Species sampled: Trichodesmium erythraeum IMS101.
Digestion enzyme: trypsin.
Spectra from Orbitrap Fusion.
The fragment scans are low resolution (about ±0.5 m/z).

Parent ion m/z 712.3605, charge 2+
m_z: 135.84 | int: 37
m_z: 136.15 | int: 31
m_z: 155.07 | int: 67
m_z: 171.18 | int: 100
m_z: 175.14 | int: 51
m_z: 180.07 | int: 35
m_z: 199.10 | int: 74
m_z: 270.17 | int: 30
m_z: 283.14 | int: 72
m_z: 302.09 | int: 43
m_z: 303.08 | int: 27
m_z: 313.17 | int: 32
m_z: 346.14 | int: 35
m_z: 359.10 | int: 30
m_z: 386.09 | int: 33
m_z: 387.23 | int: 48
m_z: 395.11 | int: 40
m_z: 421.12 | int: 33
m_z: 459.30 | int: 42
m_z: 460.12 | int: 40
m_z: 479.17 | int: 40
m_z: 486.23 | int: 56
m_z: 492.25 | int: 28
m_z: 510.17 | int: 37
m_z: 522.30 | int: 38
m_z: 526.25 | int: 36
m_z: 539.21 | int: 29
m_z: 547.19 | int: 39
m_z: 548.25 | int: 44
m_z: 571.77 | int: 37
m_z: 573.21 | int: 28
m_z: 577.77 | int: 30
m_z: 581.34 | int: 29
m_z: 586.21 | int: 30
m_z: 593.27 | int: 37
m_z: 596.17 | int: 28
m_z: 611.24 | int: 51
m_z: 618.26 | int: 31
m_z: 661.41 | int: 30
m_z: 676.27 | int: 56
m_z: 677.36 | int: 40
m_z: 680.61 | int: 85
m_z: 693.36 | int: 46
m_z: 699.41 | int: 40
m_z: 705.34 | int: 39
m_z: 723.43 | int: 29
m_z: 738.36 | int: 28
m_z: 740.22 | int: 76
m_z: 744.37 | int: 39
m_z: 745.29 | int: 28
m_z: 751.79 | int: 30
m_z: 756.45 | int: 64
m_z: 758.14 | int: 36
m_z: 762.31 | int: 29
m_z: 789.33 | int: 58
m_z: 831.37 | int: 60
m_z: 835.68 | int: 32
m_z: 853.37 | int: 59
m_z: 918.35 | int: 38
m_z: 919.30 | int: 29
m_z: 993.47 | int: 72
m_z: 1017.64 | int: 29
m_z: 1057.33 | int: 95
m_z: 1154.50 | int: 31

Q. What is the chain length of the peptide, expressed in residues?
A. The peptide has 13 residues.

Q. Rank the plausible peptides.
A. VVAPGFIETDM(ox)TK (99%)

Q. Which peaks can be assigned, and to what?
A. a2 171.18 | y9 1057.33 | y6 740.22 | b2 199.10 | y7 853.37 | y5 611.24 | y3 395.11 | y4 510.17 | y10 1154.50 | y10 2+ 577.77 | b3 270.17

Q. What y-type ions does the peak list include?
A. y3, y4, y5, y6, y7, y9 and y10.

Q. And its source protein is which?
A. 3-oxoacyl-[acyl-carrier-protein] reductase (Tery_3438, Q10YZ3), residues 190 to 202.

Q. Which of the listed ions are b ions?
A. b2 and b3.

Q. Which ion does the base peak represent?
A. Peak at m/z 171.18, assigned a2: the first 2 residues (VV), charge 1+, minus CO.